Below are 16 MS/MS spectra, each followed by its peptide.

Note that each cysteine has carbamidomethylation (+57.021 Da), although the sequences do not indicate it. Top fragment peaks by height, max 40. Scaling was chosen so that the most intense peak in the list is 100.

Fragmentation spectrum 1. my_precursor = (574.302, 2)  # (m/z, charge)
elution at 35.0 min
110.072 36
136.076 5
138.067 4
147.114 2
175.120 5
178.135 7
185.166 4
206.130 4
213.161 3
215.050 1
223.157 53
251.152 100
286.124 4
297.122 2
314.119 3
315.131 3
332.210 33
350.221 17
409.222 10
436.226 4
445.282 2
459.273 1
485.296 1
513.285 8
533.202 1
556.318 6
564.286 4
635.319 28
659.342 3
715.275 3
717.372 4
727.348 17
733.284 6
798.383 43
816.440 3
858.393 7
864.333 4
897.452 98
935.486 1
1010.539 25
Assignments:
- 175.120: y1
- 409.222: y3
- 635.319: y5
- 798.383: y6
- 897.452: y7
- 1010.539: y8
- 251.152: b2
- 350.221: b3
- 513.285: b4
- 332.210: b3-H2O
- 223.157: a2
- 185.166: internal LV-CO
- 213.161: internal LV
- 110.072: immonium H
- 136.076: immonium Y
Possible peptides: {"HLVYPESFR": "confident"}
Molecular formula: C54H78N14O14; Monoisotopic mass: 1146.5822 Da; Backbone bonds with an ion: 6 of 8; Organism: Homo sapiens

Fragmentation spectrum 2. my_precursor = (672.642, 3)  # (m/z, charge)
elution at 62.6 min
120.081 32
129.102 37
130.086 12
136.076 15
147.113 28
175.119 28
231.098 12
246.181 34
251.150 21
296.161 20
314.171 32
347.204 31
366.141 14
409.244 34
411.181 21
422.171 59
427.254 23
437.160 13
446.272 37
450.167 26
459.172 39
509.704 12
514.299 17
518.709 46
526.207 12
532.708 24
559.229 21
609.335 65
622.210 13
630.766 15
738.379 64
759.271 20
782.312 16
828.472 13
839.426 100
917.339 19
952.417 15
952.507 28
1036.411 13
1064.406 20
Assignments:
- 175.119: y1
- 347.204: y3
- 446.272: y4
- 609.335: y5
- 738.379: y6
- 839.426: y7
- 952.507: y8
- 622.210: b5
- 759.271: b6
- 917.339: b8
- 459.172: b8²⁺
- 1064.406: b9
- 532.708: b9²⁺
- 450.167: b8-H2O²⁺
- 630.766: b11-H2O²⁺
- 1036.411: a9
- 231.098: internal TE
- 120.081: immonium F
- 136.076: immonium Y
Possible peptides: {"[Acetyl]-DPDHDHTGFLTEYVATR": "confident"}
Molecular formula: C88H126N24O31; Monoisotopic mass: 2014.9021 Da; Backbone bonds with an ion: 10 of 16; Organism: Homo sapiens

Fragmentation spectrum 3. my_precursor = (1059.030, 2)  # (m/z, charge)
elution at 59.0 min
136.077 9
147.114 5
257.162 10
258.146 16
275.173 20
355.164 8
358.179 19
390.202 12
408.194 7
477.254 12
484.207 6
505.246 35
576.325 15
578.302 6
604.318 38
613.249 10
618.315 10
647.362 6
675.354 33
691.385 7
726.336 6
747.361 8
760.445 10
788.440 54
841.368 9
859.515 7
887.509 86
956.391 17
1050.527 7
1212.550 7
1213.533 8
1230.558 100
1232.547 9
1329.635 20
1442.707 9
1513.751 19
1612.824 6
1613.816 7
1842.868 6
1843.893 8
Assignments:
- 147.114: y1
- 275.173: y2
- 390.202: y3
- 618.315: y5
- 747.361: y6
- 1230.558: y10
- 1329.635: y11
- 1442.707: y12
- 1513.751: y13
- 358.179: b3
- 505.246: b4
- 604.318: b5
- 675.354: b6
- 788.440: b7
- 887.509: b8
- 1612.824: b14
- 257.162: y2-H2O
- 258.146: y2-NH3
- 1212.550: y10-H2O
- 1213.533: y10-NH3
- 477.254: a4
- 576.325: a5
- 647.362: a6
- 760.445: a7
- 859.515: a8
- 1050.527: parent-NH3²⁺
- 355.164: internal PQE
- 408.194: internal PYF
- 484.207: internal PQEE
- 578.302: internal PYFVA
- 613.249: internal PQEEE
- 691.385: internal PYFVAL
- 726.336: internal PQEEEL
- 136.077: immonium Y
- 1613.816: b14 iso1
Possible peptides: {"PPYFVALVPQEEELDDQK": "confident"}
Molecular formula: C97H145N21O32; Monoisotopic mass: 2116.0365 Da; Backbone bonds with an ion: 12 of 17; Organism: Homo sapiens

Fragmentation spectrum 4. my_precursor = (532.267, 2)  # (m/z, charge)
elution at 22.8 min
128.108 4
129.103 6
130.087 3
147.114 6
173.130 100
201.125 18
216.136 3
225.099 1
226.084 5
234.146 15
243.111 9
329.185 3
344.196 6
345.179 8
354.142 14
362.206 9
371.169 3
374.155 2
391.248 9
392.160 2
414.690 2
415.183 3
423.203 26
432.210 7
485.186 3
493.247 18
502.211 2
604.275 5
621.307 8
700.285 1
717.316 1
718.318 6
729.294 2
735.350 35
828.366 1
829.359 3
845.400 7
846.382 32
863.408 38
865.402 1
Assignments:
- 147.114: y1
- 234.146: y2
- 362.206: y3
- 493.247: y4
- 621.307: y5
- 735.350: y6
- 863.408: y7
- 432.210: y7²⁺
- 201.125: b2
- 329.185: b3
- 129.103: y1-H2O
- 130.087: y1-NH3
- 216.136: y2-H2O
- 344.196: y3-H2O
- 345.179: y3-NH3
- 604.275: y5-NH3
- 718.318: y6-NH3
- 845.400: y7-H2O
- 846.382: y7-NH3
- 423.203: y7-H2O²⁺
- 173.130: a2
- 243.111: internal QN
- 371.169: internal QNQ
- 502.211: internal QNQM
Possible peptides: {"SIQNQMQSK": "confident"}
Molecular formula: C42H74N14O16S; Monoisotopic mass: 1062.5128 Da; Backbone bonds with an ion: 7 of 8; Organism: Homo sapiens

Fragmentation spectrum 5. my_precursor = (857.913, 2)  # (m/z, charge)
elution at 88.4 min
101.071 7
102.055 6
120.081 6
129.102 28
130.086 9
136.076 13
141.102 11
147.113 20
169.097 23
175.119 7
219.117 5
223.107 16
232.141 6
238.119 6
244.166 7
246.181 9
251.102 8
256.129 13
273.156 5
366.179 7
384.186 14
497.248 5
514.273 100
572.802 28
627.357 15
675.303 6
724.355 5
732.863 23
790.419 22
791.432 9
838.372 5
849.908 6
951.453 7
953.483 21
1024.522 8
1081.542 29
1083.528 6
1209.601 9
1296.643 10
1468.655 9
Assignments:
- 175.119: y1
- 232.141: y2
- 514.273: y5
- 627.357: y6
- 790.419: y7
- 953.483: y8
- 1024.522: y9
- 1081.542: y10
- 1209.601: y11
- 1296.643: y12
- 732.863: y14²⁺
- 251.102: b2
- 497.248: y5-NH3
- 724.355: y14-NH3²⁺
- 223.107: a2
- 141.102: internal PA-CO
- 169.097: internal PA
- 238.119: internal PAS-H2O
- 256.129: internal PAS
- 384.186: internal PASQ
- 101.071: immonium Q
- 136.076: immonium Y
Possible peptides: {"SYPASQGAYYIPGQGR": "confident"}
Molecular formula: C77H111N21O24; Monoisotopic mass: 1713.8111 Da; Backbone bonds with an ion: 11 of 15; Organism: Homo sapiens

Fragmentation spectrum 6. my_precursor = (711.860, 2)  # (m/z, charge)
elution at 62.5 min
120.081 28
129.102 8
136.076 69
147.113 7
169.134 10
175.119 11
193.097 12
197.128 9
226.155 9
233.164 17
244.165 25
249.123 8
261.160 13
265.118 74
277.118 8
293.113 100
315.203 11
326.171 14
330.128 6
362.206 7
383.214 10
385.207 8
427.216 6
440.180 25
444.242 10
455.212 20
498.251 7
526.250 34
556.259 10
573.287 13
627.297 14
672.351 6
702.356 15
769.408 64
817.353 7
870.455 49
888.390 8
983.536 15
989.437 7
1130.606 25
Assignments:
- 147.113: y1
- 244.165: y2
- 315.203: y3
- 444.242: y4
- 573.287: y5
- 672.351: y6
- 769.408: y7
- 385.207: y7²⁺
- 870.455: y8
- 983.536: y9
- 1130.606: y10
- 293.113: b2
- 440.180: b3
- 129.102: y1-H2O
- 226.155: y2-H2O
- 427.216: y4-NH3
- 556.259: y5-NH3
- 265.118: a2
- 169.134: internal PV-CO
- 197.128: internal PV
- 233.164: internal FL-CO
- 249.123: internal EF-CO
- 261.160: internal FL
- 277.118: internal EF
- 326.171: internal PVE
- 330.128: internal EEA
- 362.206: internal FLT
- 455.212: internal PVEE
- 526.250: internal PVEEA
- 120.081: immonium F
- 136.076: immonium Y
Possible peptides: {"YEFLTPVEEAPK": "confident"}
Molecular formula: C67H99N13O21; Monoisotopic mass: 1421.7078 Da; Backbone bonds with an ion: 10 of 11

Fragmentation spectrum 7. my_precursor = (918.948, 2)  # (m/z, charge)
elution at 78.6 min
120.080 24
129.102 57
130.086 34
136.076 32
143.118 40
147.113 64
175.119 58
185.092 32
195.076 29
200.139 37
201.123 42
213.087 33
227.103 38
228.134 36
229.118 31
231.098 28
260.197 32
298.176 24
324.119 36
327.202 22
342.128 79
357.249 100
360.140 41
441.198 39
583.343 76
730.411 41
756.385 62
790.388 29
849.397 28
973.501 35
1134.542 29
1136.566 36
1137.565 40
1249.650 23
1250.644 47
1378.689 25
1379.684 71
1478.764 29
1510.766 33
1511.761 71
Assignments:
- 147.113: y1
- 260.197: y2
- 357.249: y3
- 583.343: y5
- 730.411: y6
- 973.501: y8
- 1136.566: y9
- 1249.650: y10
- 1378.689: y11
- 231.098: b2
- 360.140: b3
- 129.102: y1-H2O
- 130.086: y1-NH3
- 213.087: b2-H2O
- 342.128: b3-H2O
- 441.198: b4-H2O
- 201.123: internal EV-CO
- 227.103: internal PE
- 229.118: internal EV
- 120.080: immonium F
- 136.076: immonium Y
- 1137.565: y9 iso1
Possible peptides: {"ETEVELYNEFPEPIK": "confident"}
Molecular formula: C84H125N17O29; Monoisotopic mass: 1835.8829 Da; Backbone bonds with an ion: 11 of 14; Organism: Homo sapiens

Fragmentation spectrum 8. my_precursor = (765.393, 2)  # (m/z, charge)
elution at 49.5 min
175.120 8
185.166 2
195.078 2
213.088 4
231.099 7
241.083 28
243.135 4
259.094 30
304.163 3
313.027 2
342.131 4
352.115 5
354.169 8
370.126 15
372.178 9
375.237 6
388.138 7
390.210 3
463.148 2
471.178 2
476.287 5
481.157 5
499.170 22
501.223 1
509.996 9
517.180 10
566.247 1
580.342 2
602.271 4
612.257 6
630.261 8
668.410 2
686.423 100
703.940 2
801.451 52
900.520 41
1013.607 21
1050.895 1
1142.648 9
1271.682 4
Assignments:
- 175.120: y1
- 375.237: y3
- 476.287: y4
- 686.423: y6
- 801.451: y7
- 900.520: y8
- 1013.607: y9
- 1142.648: y10
- 1271.682: y11
- 259.094: b2
- 388.138: b3
- 517.180: b4
- 630.261: b5
- 668.410: y6-H2O
- 241.083: b2-H2O
- 370.126: b3-H2O
- 499.170: b4-H2O
- 612.257: b5-H2O
- 231.099: a2
- 602.271: a5
- 213.088: internal DP
- 243.135: internal EL
- 354.169: internal EEL-H2O
- 372.178: internal EEL
- 501.223: internal EEEL
Possible peptides: {"EEEELVDPLTTVR": "confident"}
Molecular formula: C65H108N16O26; Monoisotopic mass: 1528.7621 Da; Backbone bonds with an ion: 9 of 12

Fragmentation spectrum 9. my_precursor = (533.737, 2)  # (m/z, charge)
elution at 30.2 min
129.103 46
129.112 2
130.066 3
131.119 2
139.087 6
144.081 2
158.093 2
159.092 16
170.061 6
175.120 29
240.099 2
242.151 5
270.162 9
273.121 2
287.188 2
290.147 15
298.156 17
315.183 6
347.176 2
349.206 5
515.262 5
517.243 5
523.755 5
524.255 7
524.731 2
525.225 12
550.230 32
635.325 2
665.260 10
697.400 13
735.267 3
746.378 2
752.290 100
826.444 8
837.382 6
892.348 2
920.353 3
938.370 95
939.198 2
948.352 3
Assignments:
- 175.120: y1
- 290.147: y2
- 550.230: y4
- 665.260: y5
- 752.290: y6
- 938.370: y7
- 315.183: b2
- 517.243: b4
- 892.348: b7
- 158.093: y1-NH3
- 273.121: y2-NH3
- 735.267: y6-NH3
- 920.353: y7-H2O
- 298.156: b2-NH3
- 287.188: a2
- 524.731: parent-H2O²⁺
- 525.225: parent-NH3²⁺
- 129.112: immonium R
- 159.092: immonium W
Possible peptides: {"KWSDMEDR": "confident"}
Molecular formula: C44H67N13O16S; Monoisotopic mass: 1065.4549 Da; Backbone bonds with an ion: 6 of 7; Organism: Homo sapiens

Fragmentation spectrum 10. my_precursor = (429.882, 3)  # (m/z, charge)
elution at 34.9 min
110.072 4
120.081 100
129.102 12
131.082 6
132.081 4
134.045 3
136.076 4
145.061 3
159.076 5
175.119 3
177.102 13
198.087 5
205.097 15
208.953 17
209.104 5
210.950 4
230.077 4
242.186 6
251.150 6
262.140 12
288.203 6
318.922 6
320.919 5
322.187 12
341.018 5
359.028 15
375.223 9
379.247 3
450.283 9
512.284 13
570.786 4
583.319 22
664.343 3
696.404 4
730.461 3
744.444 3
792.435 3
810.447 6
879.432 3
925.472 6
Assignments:
- 134.045: y1
- 262.140: y2
- 375.223: y3
- 512.284: y4
- 583.319: y5
- 696.404: y6
- 810.447: y7
- 925.472: y8
- 570.786: y11²⁺
- 205.097: b2
- 792.435: y7-H2O
- 177.102: a2
- 131.082: internal SA-CO
- 145.061: internal GS
- 159.076: internal SA
- 209.104: internal AH
- 230.077: internal DN
- 242.186: internal LK
- 251.150: internal HL
- 322.187: internal IAH
- 379.247: internal HLK
- 450.283: internal AHLK
- 110.072: immonium H
- 120.081: immonium F
Possible peptides: {"FGSADNIAHLKD": "confident"}
Molecular formula: C56H86N16O19; Monoisotopic mass: 1286.6255 Da; Backbone bonds with an ion: 10 of 11; Organism: Homo sapiens

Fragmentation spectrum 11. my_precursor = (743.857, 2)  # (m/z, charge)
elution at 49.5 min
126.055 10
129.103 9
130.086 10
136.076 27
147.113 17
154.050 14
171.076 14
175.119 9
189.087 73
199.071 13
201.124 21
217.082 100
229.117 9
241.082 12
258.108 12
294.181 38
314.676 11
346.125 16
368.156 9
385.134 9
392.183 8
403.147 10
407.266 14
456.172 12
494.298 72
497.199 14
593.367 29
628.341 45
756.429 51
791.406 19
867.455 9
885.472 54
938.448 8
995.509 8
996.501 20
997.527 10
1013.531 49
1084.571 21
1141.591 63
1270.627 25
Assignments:
- 147.113: y1
- 294.181: y2
- 407.266: y3
- 494.298: y4
- 593.367: y5
- 756.429: y6
- 885.472: y7
- 1013.531: y8
- 1084.571: y9
- 1141.591: y10
- 1270.627: y11
- 217.082: b2
- 346.125: b3
- 403.147: b4
- 129.103: y1-H2O
- 130.086: y1-NH3
- 867.455: y7-H2O
- 996.501: y8-NH3
- 199.071: b2-H2O
- 385.134: b4-H2O
- 456.172: b5-H2O
- 189.087: a2
- 201.124: internal SL
- 258.108: internal QE
- 392.183: internal EYV
- 136.076: immonium Y
Possible peptides: {"SEEGAQEYVSLFK": "confident"}
Molecular formula: C66H99N15O24; Monoisotopic mass: 1485.6987 Da; Backbone bonds with an ion: 11 of 12; Organism: Homo sapiens

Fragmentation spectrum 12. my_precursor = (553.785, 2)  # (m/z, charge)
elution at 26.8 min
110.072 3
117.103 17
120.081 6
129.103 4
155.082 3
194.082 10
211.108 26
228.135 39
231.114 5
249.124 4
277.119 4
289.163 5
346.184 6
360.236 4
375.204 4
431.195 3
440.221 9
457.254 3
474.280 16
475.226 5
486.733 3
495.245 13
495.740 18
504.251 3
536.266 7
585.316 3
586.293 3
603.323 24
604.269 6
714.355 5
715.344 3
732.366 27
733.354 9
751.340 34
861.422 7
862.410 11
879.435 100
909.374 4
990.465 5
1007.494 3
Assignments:
- 360.236: y3
- 474.280: y4
- 603.323: y5
- 732.366: y6
- 879.435: y7
- 440.221: y7²⁺
- 1007.494: y8
- 228.135: b2
- 375.204: b3
- 504.251: b4
- 129.103: y1-H2O
- 457.254: y4-NH3
- 585.316: y5-H2O
- 586.293: y5-NH3
- 714.355: y6-H2O
- 715.344: y6-NH3
- 861.422: y7-H2O
- 862.410: y7-NH3
- 990.465: y8-NH3
- 495.245: y8-H2O²⁺
- 495.740: y8-NH3²⁺
- 211.108: b2-NH3
- 249.124: internal FE-CO
- 277.119: internal FE
- 120.081: immonium F
Possible peptides: {"VQFEENGRK": "confident"}
Molecular formula: C47H75N15O16; Monoisotopic mass: 1105.5516 Da; Backbone bonds with an ion: 6 of 8; Organism: Homo sapiens

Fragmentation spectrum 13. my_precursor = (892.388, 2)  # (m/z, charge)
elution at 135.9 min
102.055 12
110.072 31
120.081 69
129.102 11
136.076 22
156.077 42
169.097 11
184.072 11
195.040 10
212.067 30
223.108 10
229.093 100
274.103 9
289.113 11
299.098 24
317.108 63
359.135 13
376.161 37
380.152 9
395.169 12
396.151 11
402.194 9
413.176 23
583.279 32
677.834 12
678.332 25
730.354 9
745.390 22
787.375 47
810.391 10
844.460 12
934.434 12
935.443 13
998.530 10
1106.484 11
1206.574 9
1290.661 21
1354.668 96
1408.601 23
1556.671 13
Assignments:
- 156.077: y1
- 413.176: y3
- 583.279: y5
- 730.354: y6
- 787.375: y7
- 934.434: y8
- 1206.574: y11
- 1408.601: y13
- 229.093: b2
- 376.161: b3
- 395.169: y3-H2O
- 396.151: y3-NH3
- 212.067: b2-NH3
- 359.135: b3-NH3
- 274.103: internal DTG
- 102.055: immonium E
- 110.072: immonium H
- 120.081: immonium F
- 935.443: y8 iso1
Possible peptides: {"NNFSDTGNFGFGIQEH": "confident"}
Molecular formula: C78H106N22O27; Monoisotopic mass: 1782.7598 Da; Backbone bonds with an ion: 9 of 15; Organism: Homo sapiens

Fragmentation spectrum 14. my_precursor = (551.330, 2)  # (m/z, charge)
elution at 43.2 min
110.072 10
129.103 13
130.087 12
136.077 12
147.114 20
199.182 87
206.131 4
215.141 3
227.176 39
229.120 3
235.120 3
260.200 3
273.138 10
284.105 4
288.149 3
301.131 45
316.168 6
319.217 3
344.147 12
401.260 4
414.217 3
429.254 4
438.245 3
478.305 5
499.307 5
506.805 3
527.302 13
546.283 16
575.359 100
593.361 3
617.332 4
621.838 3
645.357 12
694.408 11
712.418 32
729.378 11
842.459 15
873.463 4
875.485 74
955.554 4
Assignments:
- 147.114: y1
- 260.200: y2
- 478.305: y4
- 575.359: y5
- 712.418: y6
- 875.485: y7
- 438.245: y7²⁺
- 227.176: b2
- 527.302: b4
- 842.459: b7
- 955.554: b8
- 129.103: y1-H2O
- 130.087: y1-NH3
- 199.182: a2
- 499.307: a4
- 235.120: internal HP
- 273.138: internal YH-CO
- 301.131: internal YH
- 316.168: internal PAF
- 414.217: internal IYH
- 429.254: internal PAFI
- 110.072: immonium H
- 136.077: immonium Y
Possible peptides: {"LIYHPAFIK": "confident"}
Molecular formula: C56H84N12O11; Monoisotopic mass: 1100.6383 Da; Backbone bonds with an ion: 6 of 8; Organism: Homo sapiens

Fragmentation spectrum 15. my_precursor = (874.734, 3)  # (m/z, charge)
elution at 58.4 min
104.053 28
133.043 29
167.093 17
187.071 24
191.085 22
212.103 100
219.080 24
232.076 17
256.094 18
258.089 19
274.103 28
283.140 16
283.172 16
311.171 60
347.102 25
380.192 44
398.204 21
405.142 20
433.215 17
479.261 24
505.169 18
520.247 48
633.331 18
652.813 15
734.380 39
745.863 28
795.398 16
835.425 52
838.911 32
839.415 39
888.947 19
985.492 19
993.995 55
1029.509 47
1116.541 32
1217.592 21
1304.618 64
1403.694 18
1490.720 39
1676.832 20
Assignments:
- 433.215: y5
- 1029.509: y11
- 1116.541: y12
- 1217.592: y13
- 1304.618: y14
- 652.813: y14²⁺
- 1403.694: y15
- 1490.720: y16
- 745.863: y16²⁺
- 795.398: y17²⁺
- 1676.832: y18
- 838.911: y18²⁺
- 993.995: y21²⁺
- 219.080: b2
- 405.142: b4
- 985.492: y21-NH3²⁺
- 258.089: b3-H2O
- 191.085: a2
- 187.071: internal GE
- 212.103: internal PN
- 232.076: internal CA
- 256.094: internal SGE-H2O
- 274.103: internal SGE
- 283.140: internal APN
- 311.171: internal PNV
- 347.102: internal GEC
- 398.204: internal PNVS
- 104.053: immonium M
- 133.043: immonium C(cam)
- 839.415: y18²⁺ iso1
Possible peptides: {"MSGECAPNVSVSVSTSHTTISGGGSRG": "fairly confident"}
Molecular formula: C103H172N34O42S2; Monoisotopic mass: 2621.1810 Da; Backbone bonds with an ion: 12 of 26; Organism: Homo sapiens

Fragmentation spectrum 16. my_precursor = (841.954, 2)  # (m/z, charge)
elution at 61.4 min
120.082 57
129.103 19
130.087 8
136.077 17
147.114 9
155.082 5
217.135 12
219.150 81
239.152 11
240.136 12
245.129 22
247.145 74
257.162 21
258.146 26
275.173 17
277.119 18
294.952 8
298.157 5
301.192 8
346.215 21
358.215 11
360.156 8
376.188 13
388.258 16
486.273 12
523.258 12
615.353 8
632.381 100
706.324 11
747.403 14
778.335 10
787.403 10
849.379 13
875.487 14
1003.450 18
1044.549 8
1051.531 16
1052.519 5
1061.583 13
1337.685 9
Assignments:
- 147.114: y1
- 275.173: y2
- 388.258: y3
- 632.381: y5
- 747.403: y6
- 1061.583: y8
- 1337.685: y10
- 247.145: b2
- 346.215: b3
- 1051.531: b8
- 129.103: y1-H2O
- 130.087: y1-NH3
- 257.162: y2-H2O
- 258.146: y2-NH3
- 615.353: y5-NH3
- 1044.549: y8-NH3
- 219.150: a2
- 217.135: internal PF-CO
- 245.129: internal PF
- 277.119: internal FE
- 358.215: internal PFI
- 360.156: internal DPF
- 376.188: internal VFE
- 486.273: internal PFIQ
- 120.082: immonium F
Possible peptides: {"FVVFEWKDPFIQK": "confident"}
Molecular formula: C85H119N17O19; Monoisotopic mass: 1681.8868 Da; Backbone bonds with an ion: 8 of 12; Organism: Homo sapiens

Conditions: organism=Homo sapiens. The fragmentation method was HCD.